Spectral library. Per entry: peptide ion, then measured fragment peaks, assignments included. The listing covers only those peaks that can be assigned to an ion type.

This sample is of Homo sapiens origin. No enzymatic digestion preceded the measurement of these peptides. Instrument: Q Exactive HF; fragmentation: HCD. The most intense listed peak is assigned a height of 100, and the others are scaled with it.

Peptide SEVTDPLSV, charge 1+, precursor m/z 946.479
m/z=742.363, intensity=9, ion=b7 | m/z=532.229, intensity=14, ion=b5 |
m/z=530.284, intensity=9, ion=y5 | m/z=514.215, intensity=12, ion=b5-H2O |
m/z=427.221, intensity=24, ion=internal TDPL | m/z=417.199, intensity=8, ion=b4 |
m/z=415.257, intensity=100, ion=y4 | m/z=413.205, intensity=11, ion=internal VTDP |
m/z=399.191, intensity=9, ion=b4-H2O | m/z=397.246, intensity=15, ion=y4-H2O |
m/z=326.173, intensity=12, ion=internal DPL | m/z=318.203, intensity=8, ion=y3 |
m/z=316.152, intensity=43, ion=b3 | m/z=314.136, intensity=7, ion=internal TDP |
m/z=298.177, intensity=38, ion=internal PLS | m/z=280.166, intensity=16, ion=internal PLS-H2O |
m/z=217.083, intensity=62, ion=b2 | m/z=205.119, intensity=14, ion=y2 |
m/z=189.088, intensity=7, ion=a2 | m/z=86.097, intensity=25, ion=Imm-L/I |
m/z=72.082, intensity=13, ion=Imm-V | m/z=70.066, intensity=30, ion=Imm-P
Estimated probability: 99%

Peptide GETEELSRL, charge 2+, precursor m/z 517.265
m/z=847.456, intensity=32, ion=y7 | m/z=746.408, intensity=30, ion=y6 |
m/z=617.364, intensity=75, ion=y5 | m/z=599.353, intensity=7, ion=y5-H2O |
m/z=508.258, intensity=7, ion=precursor-H2O^2 | m/z=488.321, intensity=39, ion=y4 |
m/z=415.226, intensity=8, ion=y7-H2O^2 | m/z=399.153, intensity=6, ion=b4-H2O |
m/z=375.237, intensity=38, ion=y3 | m/z=360.141, intensity=8, ion=internal ETE |
m/z=288.204, intensity=9, ion=y2 | m/z=288.120, intensity=11, ion=b3 |
m/z=270.110, intensity=15, ion=b3-H2O | m/z=187.072, intensity=60, ion=b2 |
m/z=159.077, intensity=50, ion=a2 | m/z=132.103, intensity=34, ion=y1 |
m/z=102.056, intensity=42, ion=Imm-E | m/z=86.097, intensity=100, ion=Imm-L/I |
m/z=84.045, intensity=47, ion=Imm-E-H2O | m/z=74.061, intensity=22, ion=Imm-T
Estimated probability: 99%